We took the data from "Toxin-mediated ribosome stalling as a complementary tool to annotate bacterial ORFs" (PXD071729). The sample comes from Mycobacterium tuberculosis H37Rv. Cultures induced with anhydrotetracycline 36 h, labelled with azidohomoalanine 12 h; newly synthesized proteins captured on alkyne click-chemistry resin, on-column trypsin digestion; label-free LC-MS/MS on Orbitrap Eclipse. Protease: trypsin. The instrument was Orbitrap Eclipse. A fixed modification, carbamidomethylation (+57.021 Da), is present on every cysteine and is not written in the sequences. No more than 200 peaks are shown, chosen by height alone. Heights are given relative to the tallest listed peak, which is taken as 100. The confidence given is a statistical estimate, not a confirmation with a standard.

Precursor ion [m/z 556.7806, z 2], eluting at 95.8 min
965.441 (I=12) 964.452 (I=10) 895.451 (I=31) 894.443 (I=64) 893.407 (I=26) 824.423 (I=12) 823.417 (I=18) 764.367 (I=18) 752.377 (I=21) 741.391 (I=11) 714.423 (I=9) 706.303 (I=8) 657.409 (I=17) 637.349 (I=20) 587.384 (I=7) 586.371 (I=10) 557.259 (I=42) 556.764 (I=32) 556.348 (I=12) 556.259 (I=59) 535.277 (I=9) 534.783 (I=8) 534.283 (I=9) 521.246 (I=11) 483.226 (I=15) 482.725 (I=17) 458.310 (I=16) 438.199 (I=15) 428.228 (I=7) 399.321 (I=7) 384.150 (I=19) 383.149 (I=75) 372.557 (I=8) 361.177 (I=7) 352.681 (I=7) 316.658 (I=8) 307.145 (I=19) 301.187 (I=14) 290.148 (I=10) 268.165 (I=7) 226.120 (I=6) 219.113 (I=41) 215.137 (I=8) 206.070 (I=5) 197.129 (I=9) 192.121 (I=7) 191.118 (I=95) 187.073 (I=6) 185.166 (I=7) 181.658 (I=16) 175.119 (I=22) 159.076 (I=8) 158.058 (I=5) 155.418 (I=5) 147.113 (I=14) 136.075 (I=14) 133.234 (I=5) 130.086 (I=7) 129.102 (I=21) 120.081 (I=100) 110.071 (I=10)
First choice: AFAADMAFLR - 0.99
Mods: none
Formula: C51H77N13O13S
Calculated mass: 1111.5485 Da
Precursor mass error: -1.6 ppm
Taxon: Mycobacterium tuberculosis
Measured neutral mass: 1111.547 Da
Order taken from the database: A1-F2, M6-L9
Ion assignments: 120.08 immonium F | 159.08 int. AD-CO | 175.12 y1+ | 187.07 int. AD | 191.12 a2+ | 192.12 a2+ iso1 | 219.11 b2+ | 290.15 b3+ | 637.35 y5+ | 752.38 y6+ | 823.42 y7+ | 824.42 y7+ iso1 | 894.44 y8+ | 895.45 y8+ iso1